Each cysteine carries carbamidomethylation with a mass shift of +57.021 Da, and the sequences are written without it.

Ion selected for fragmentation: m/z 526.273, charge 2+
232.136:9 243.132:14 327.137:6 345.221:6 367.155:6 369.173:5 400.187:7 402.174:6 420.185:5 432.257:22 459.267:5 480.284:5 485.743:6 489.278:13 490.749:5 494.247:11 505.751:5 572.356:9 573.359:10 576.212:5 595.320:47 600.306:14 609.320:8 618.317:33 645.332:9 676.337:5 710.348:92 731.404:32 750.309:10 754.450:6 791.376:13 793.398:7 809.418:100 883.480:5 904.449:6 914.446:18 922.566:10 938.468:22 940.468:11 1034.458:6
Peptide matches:
- LEVDYSIGR: near certain
Mods: none; Theoretical neutral mass: 1050.5346 Da; Matched intensity: 51%; Observed mass: 1050.531 Da
Ion assignments: 232.14 is y2 +GR, 345.22 is y3 +I, 432.26 is y4 +S, 595.32 is y5 +Y, 710.35 is y6 +D, 809.42 is y7 +V, 938.47 is y8 +E, 243.13 is b2 +LE

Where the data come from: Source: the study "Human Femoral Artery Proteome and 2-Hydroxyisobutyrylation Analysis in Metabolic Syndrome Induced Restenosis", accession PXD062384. This sample is of Homo sapiens origin. Digestion protease: trypsin. Mass spectrometer used: timsTOF Pro. The software merged each recognised isotope cluster into one peak at charge 1.